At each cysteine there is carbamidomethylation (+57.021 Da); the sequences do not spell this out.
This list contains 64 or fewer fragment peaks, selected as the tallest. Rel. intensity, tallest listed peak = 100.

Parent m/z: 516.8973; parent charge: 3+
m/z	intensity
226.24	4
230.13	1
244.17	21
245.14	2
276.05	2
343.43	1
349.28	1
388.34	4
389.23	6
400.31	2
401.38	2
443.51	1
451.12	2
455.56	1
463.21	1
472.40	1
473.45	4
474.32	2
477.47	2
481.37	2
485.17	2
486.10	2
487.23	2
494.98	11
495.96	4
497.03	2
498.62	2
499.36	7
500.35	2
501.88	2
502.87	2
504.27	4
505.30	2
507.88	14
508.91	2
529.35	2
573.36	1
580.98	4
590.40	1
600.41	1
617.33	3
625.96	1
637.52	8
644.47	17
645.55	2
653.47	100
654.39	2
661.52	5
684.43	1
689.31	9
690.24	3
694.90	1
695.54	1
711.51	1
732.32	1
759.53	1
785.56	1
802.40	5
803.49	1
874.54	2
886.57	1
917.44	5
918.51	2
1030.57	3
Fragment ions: 244.17 is y2 +PK, 580.98 is y9(2+), 637.52 is y10(2+) +L, 276.05 is b2 +CD, 504.27 is b4 +LD, 617.33 is b5 +I, 653.47 is b10(2+), 226.24 is y2-18, 644.47 is b10-18(2+)
First choice: CDLDICEQRDPK
Certainty: 0.99
Also possible: nothing close
Theoretical neutral mass: 1547.6708 Da
Explained intensity: 52%
Bonds covered: 5 of 11
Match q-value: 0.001
Residues the ladder does not order: C1-D2, C6-D10, P11-K12

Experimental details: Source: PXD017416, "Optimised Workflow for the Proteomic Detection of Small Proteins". Organism: Bacillus subtilis subsp. subtilis str. 168. The peptides come from proteins digested with trypsin. Tandem mass spectra were obtained by CID. MS2 resolution: low (0.5 m/z tolerance).